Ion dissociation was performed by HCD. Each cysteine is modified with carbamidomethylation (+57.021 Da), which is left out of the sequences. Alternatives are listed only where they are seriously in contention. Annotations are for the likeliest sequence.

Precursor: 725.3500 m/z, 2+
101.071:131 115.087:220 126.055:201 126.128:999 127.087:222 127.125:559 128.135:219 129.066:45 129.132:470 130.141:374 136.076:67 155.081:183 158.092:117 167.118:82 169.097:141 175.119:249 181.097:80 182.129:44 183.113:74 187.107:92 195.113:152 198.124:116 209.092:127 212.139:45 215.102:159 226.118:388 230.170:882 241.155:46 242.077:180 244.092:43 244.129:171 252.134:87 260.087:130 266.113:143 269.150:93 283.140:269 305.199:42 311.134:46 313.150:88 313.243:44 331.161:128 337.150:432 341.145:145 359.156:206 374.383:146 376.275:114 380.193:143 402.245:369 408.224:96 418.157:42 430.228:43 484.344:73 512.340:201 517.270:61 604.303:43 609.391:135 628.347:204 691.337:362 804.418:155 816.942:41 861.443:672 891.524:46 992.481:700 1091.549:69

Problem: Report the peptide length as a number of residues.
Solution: 14 residues.

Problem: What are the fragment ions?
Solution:
ion	m/z
y1 +R	175.119
y3 +QV	402.245
y4 +D	517.270
y5 +S	604.303
y6 +S	691.337
y7 +I	804.418
y8 +G	861.443
y9 +M	992.481
y10 +V	1091.549
b2 +VD	215.102
b4 +SG	359.156
y1-NH3	158.092
b4-H2O	341.145
a2	187.107
a4	331.161
internal SGV-H2O	226.118
internal DSG-H2O	242.077
internal SGV	244.129
internal DSG	260.087
internal SSDQ	418.157
imm. Q	101.071

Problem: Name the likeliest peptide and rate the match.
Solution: {"VDSGVMGISSDQVR": "99%"}

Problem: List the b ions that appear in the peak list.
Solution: b2 and b4.